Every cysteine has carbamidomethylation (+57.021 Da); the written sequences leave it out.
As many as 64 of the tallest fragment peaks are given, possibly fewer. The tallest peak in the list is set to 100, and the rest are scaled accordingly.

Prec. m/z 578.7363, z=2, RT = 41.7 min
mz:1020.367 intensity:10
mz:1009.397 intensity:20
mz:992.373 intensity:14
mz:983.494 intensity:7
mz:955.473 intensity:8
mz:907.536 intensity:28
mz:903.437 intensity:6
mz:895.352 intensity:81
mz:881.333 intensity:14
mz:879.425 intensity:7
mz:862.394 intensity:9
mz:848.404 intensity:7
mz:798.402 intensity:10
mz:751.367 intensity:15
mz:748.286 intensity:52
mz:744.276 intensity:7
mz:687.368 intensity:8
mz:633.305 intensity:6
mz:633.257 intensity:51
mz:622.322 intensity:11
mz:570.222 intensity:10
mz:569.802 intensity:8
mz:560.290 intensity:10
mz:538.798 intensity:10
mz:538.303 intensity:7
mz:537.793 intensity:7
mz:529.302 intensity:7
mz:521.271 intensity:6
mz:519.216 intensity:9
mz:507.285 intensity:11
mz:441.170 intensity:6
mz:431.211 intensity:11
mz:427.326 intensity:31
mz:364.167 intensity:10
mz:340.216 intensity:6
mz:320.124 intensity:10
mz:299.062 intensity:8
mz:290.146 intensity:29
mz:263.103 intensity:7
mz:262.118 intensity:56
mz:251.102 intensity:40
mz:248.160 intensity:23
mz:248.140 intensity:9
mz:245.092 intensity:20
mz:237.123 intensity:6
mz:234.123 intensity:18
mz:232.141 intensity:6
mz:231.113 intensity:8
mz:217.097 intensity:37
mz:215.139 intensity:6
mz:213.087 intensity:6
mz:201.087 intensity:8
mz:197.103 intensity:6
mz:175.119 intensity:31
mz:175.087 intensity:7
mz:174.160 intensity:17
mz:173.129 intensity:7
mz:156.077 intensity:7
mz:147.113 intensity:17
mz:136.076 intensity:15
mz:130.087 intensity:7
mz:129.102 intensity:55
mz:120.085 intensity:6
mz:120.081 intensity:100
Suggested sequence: FNFDNNDDR
Assignment confidence: 0.99
Alternatives: nothing close
Modifications: none
Calculated monoisotopic mass: 1155.4581 Da
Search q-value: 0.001
Species: Candida albicans
Stretches of unproven order: N6-D7
Ions assigned: {"y1": 175.12, "y2": 290.15, "y4": 519.22, "y5": 633.26, "y6": 748.29, "y7": 895.35, "y8": 1009.40, "b2": 262.12, "y8-NH3": 992.37, "b2-NH3": 245.09, "a2": 234.12, "prec-NH3^2": 570.22, "FD internal": 263.10, "Imm-F": 120.08}

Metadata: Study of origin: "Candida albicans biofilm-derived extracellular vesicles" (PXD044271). The sample analysed here came from Candida albicans. Biofilm EVs (20 µg protein) lysed in SDS with sonication, TCA precipitated, SP3 bead cleanup, DTT/IAA, Trypsin/Lys-C digestion; nanoLC (PepMap C18) coupled to Q Exactive, data-dependent MS/MS, Mascot search against Swiss-Prot Fungi. Recorded for this sample: strain: SC5314; material: biofilm-derived extracellular vesicles; medium: RPMI 1640 with HEPES; time: 48 h biofilm growth. The protein sample was treated with trypsin for digestion. These spectra were measured on Q Exactive HF.